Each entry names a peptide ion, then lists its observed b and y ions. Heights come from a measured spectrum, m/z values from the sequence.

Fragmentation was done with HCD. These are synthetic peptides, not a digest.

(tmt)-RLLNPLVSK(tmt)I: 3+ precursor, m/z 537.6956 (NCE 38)
[132.102, 3] = y1
[193.639, 5] = b1²⁺
[250.181, 2] = b2²⁺
[306.723, 6] = b3²⁺
[363.745, 37] = b4²⁺
[386.271, 5] = b1
[412.271, 100] = b5²⁺
[443.302, 5] = y6²⁺
[468.813, 81] = b6²⁺
[489.360, 17] = y2
[518.347, 33] = b7²⁺
[561.863, 12] = b8²⁺
[576.392, 91] = y3
[612.439, 4] = b3
[675.460, 84] = y4
[726.482, 31] = b4
[788.544, 9] = y5
[885.597, 15] = y6
[936.619, 8] = b6
[1035.688, 5] = b7
[1122.720, 1] = b8

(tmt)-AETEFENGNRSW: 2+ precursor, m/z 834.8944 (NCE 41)
[205.097, 13] = y1
[292.129, 13] = y2
[301.207, 42] = b1
[430.250, 56] = b2
[448.230, 6] = y3
[562.273, 4] = y4
[619.295, 14] = y5
[660.340, 100] = b4
[689.333, 11] = b10²⁺
[732.849, 7] = b11²⁺
[733.338, 40] = y6
[807.409, 50] = b5
[862.380, 7] = y7
[936.451, 35] = b6
[1009.449, 22] = y8
[1050.494, 13] = b7
[1107.516, 7] = b8
[1138.491, 8] = y9
[1221.558, 11] = b9
[1239.539, 27] = y10
[1368.582, 10] = y11

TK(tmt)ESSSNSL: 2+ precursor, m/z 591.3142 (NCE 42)
[132.102, 30] = y1
[219.134, 56] = y2
[338.197, 8] = b4²⁺
[459.313, 100] = b2
[588.355, 83] = b3
[675.387, 59] = b4
[762.419, 39] = b5
[849.452, 21] = b6
[963.494, 19] = b7

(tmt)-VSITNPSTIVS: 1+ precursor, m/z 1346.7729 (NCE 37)
[329.239, 48] = b1
[416.271, 100] = b2
[529.355, 59] = b3
[603.335, 2] = y6
[630.402, 69] = b4
[744.445, 98] = b5
[841.498, 9] = b6
[928.530, 20] = b7
[1029.578, 20] = b8
[1142.662, 8] = b9
[1241.730, 4] = b10

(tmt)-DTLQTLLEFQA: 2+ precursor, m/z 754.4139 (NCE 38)
[218.114, 19] = y2
[345.197, 23] = b1
[446.245, 26] = b2
[559.329, 56] = b3
[687.387, 74] = b4
[788.435, 100] = b5
[901.519, 55] = b6
[1014.603, 26] = b7
[1143.646, 20] = b8

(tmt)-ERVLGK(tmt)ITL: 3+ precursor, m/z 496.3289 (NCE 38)
[132.102, 32] = y1
[233.150, 97] = y2
[258.161, 100] = b2²⁺
[307.695, 9] = b3²⁺
[359.213, 24] = b1
[364.237, 12] = b4²⁺
[392.748, 9] = b5²⁺
[437.302, 6] = y6²⁺
[515.314, 9] = b2
[564.887, 29] = y8²⁺
[571.377, 21] = b6²⁺
[627.919, 12] = b7²⁺
[678.442, 3] = b8²⁺
[703.492, 12] = y4
[727.466, 6] = b4
[760.513, 56] = y5
[784.488, 21] = b5
[873.597, 21] = y6
[972.665, 15] = y7

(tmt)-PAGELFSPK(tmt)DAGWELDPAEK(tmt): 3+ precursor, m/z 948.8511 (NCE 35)
[376.276, 33] = y1
[398.260, 9] = b2
[455.282, 4] = b3
[505.318, 7] = y2
[576.355, 4] = y3
[584.324, 14] = b4
[673.408, 100] = y4
[693.413, 4] = b9²⁺
[697.408, 12] = b5
[750.927, 26] = b10²⁺
[786.445, 5] = b11²⁺
[788.435, 9] = y5
[814.956, 5] = b12²⁺
[844.477, 12] = b6
[901.519, 9] = y6
[907.996, 5] = b13²⁺
[908.996, 4] = y12²⁺
[931.509, 12] = b7
[957.522, 11] = y13²⁺
[972.517, 11] = b14²⁺
[1001.038, 4] = y14²⁺
[1029.059, 5] = b15²⁺
[1030.562, 5] = y7
[1074.573, 2] = y15²⁺
[1086.573, 33] = b16²⁺
[1235.139, 4] = b19²⁺
[1273.663, 4] = y9
[1344.700, 21] = y10
[1459.727, 2] = y11

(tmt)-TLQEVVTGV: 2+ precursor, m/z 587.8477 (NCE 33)
[118.086, 8] = y1
[175.108, 23] = y2
[276.155, 39] = y3
[331.218, 4] = b1
[375.224, 2] = y4
[444.302, 8] = b2
[572.361, 16] = b3
[701.403, 100] = b4
[800.472, 99] = b5
[899.540, 58] = b6
[1000.588, 8] = b7
[1057.609, 3] = b8